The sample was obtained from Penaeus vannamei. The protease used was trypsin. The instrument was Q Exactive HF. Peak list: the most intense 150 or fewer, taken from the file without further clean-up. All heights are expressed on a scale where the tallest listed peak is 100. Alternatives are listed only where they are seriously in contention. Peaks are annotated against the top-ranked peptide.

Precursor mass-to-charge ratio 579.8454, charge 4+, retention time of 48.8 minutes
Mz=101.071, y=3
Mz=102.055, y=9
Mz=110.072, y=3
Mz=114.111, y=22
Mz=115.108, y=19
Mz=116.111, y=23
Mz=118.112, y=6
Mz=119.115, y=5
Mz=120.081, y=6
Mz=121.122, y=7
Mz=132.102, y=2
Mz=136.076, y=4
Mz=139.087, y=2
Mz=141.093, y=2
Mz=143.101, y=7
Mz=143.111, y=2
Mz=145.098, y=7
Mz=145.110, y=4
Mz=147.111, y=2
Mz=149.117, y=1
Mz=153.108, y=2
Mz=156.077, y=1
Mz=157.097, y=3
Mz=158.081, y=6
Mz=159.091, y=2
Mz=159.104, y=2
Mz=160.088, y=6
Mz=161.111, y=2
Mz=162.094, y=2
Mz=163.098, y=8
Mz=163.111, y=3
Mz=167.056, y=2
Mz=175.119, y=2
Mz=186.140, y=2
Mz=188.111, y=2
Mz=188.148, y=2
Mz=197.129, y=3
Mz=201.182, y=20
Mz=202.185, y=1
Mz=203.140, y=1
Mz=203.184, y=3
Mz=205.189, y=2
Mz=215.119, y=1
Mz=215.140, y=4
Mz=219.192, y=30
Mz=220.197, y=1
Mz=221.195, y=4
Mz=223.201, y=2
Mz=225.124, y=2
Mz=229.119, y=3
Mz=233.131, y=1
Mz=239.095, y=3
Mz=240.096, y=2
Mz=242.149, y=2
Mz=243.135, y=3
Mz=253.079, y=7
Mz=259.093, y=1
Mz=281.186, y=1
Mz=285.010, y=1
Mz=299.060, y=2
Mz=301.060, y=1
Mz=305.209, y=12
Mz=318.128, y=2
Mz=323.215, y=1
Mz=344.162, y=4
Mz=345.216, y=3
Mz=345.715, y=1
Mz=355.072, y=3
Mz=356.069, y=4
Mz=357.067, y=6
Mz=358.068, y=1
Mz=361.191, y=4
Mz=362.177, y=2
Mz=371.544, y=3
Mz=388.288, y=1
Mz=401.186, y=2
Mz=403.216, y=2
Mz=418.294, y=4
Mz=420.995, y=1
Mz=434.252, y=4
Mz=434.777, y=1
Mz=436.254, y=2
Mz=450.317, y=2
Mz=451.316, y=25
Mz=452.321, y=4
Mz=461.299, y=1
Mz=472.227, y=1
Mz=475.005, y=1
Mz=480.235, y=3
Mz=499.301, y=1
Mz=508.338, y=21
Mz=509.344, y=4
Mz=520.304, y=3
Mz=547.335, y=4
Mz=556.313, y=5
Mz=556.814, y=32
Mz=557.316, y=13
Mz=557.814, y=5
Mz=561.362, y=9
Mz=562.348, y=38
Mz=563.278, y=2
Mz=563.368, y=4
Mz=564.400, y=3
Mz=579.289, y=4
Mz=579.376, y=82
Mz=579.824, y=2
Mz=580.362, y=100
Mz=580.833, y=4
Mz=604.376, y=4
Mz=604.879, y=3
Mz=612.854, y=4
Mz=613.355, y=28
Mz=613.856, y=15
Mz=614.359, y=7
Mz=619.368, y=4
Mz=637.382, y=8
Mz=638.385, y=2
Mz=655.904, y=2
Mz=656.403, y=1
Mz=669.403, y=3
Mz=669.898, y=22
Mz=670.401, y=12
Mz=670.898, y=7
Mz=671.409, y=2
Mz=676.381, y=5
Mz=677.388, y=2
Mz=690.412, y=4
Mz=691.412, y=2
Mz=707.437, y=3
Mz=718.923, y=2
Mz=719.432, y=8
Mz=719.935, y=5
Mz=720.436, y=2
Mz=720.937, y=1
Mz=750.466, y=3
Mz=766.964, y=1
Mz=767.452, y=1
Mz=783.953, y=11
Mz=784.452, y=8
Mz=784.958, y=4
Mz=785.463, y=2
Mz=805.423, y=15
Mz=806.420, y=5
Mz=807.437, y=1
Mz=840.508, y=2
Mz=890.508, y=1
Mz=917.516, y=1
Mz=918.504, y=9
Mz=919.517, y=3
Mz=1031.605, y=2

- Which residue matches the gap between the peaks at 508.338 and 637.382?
  Gap: 129.044 | Match: glutamate (E) | Residue mass: 129.043

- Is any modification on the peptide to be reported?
  Yes; an iTRAQ 8-plex tag on the N-terminus, an iTRAQ 8-plex tag on K2 and an iTRAQ 8-plex tag on K12.

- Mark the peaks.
  451.316 is y1 +K(itraq8) | 508.338 is y2 +G | 637.382 is y3 +E | 750.466 is y4 +L | 436.254 is b1 +(itraq8)-M | 434.777 is b2^2 +K(itraq8) | 499.301 is b3^2 +E | 556.814 is b4^2 +D | 613.355 is b5^2 +I | 669.898 is b6^2 +I | 719.432 is b7^2 +V | 783.953 is b8^2 +E | 619.368 is y3-H2O | 102.055 is E immonium | 305.209 is tag ion | 114.111 is reporter | 115.108 is reporter | 116.111 is reporter | 118.112 is reporter | 119.115 is reporter | 121.122 is reporter | 452.321 is y1 iso1 | 509.344 is y2 iso1 | 557.316 is b4^2 iso1 | 557.814 is b4^2 iso2 | 613.856 is b5^2 iso1 | 614.359 is b5^2 iso2 | 638.385 is y3 iso1 | 670.401 is b6^2 iso1 | 670.898 is b6^2 iso2 | 719.935 is b7^2 iso1 | 720.436 is b7^2 iso2 | 720.937 is b7^2 iso3 | 784.452 is b8^2 iso1 | 784.958 is b8^2 iso2 | 785.463 is b8^2 iso3

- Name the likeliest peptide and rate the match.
  (itraq8)-MK(itraq8)EDIIVELEGK(itraq8)
Confidence in the match: 99%

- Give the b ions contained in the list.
  b1, b2, b3, b4, b5, b6, b7 and b8.

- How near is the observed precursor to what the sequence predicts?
  That is an error of -0.6 ppm, since the calculated m/z is 579.8457.

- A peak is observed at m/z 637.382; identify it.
  For m/z 637.382, the assignment is y3: the last 3 residues (EGK), charge 1+.

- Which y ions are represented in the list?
  y1, y2, y3 and y4.